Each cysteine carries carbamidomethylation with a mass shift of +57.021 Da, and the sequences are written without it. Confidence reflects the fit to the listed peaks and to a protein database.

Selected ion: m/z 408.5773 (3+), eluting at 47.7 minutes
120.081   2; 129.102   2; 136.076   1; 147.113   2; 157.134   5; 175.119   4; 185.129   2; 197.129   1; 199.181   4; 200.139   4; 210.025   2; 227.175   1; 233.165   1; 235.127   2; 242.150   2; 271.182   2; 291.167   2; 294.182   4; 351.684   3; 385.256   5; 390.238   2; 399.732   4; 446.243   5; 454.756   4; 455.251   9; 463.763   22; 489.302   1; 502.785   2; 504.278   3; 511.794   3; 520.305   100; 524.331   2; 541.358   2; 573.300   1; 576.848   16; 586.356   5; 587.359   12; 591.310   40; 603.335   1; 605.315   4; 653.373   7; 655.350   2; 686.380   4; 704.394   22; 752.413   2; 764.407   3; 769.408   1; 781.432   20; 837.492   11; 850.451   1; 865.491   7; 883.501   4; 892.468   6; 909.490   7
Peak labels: 175.12 -> y1; 385.26 -> y3; 541.36 -> y4; 271.18 -> y4(2+); 399.73 -> y6(2+); 463.76 -> y7(2+); 520.31 -> y8(2+); 576.85 -> y9(2+); 185.13 -> b2; 524.33 -> y4-NH3; 653.37 -> y5-NH3; 781.43 -> y6-NH3; 909.49 -> y7-NH3; 454.76 -> y7-H2O(2+); 455.25 -> y7-NH3(2+); 511.79 -> y8-NH3(2+); 157.13 -> a2; 199.18 -> int. LL-CO; 227.18 -> int. LL; 242.15 -> int. LQ
Sequence: ALLQQERPIR
Certainty: near certain
Mods: none; Calculated monoisotopic mass: 1222.7146 Da; Precursor mass error: -3.7 ppm; Bonds covered: 7 of 9; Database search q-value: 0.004; Source protein: Fibrinogen beta chain (FGB, P02675); Protein's organism: Homo sapiens; Peptide ends: one end was not made by the enzyme; Residues the ladder does not order: Q5-E6, P8-I9

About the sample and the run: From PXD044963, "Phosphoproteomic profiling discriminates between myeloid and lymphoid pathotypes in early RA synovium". The biological source of the sample is Homo sapiens. The sample: material: synovial tissue biopsy; clinical group: rheumatoid arthritis, lymphoid pathotype; treatment: none (treatment-naive); extract: total proteome. Protease for the digest: trypsin. Acquired on Q Exactive.